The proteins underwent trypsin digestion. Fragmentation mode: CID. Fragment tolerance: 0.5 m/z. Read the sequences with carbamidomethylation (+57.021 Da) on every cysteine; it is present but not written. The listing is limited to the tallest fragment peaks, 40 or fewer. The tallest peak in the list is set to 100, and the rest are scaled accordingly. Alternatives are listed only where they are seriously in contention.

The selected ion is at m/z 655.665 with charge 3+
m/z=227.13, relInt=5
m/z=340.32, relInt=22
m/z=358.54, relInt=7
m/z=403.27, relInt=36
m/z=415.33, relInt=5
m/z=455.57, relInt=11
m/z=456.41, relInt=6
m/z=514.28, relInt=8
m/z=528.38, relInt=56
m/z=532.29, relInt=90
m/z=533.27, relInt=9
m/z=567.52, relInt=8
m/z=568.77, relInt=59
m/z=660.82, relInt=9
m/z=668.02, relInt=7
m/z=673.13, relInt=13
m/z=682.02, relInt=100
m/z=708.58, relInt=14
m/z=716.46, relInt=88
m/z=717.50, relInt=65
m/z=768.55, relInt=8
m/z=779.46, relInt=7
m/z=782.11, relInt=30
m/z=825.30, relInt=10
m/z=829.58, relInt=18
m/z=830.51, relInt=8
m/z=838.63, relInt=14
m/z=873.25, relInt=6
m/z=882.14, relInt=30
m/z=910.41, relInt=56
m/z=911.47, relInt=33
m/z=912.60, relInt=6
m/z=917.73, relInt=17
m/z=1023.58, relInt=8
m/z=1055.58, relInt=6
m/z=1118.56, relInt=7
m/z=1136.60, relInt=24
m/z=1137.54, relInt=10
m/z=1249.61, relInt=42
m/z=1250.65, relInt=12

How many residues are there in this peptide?
Length: 17 residues.

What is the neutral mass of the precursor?
Evaluating 3 × (m/z − 1.00728) gives 1963.973 Da.

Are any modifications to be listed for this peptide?
No modifications to list.

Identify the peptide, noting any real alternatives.
MANLEHVDPELIAEIDR
Confidence in the match: 0.99

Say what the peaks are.
403.27	y3+
532.29	y4+
716.46	y6+
829.58	y7+
415.33	y7++
1055.58	y9+
528.38	y9++
768.55	y13++
825.30	y14++
882.14	y15++
917.73	y16++
910.41	b8+
455.57	b8++
1136.60	b10+
568.77	b10++
1249.61	b11+
682.02	b12++
782.11	b14++
838.63	b15++
514.28	y4-H2O+
1118.56	b10-H2O+
673.13	b12-H2O++
708.58	b13-H2O++
533.27	y4+ isotope
830.51	y7+ isotope
911.47	b8+ isotope
1137.54	b10+ isotope
1250.65	b11+ isotope

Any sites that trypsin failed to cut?
No.

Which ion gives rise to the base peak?
The ion b12++ gives the peak at m/z 682.02; it corresponds to the first 12 residues (MANLEHVDPELI), charge 2+.

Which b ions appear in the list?
b8, b10, b11, b12, b14 and b15.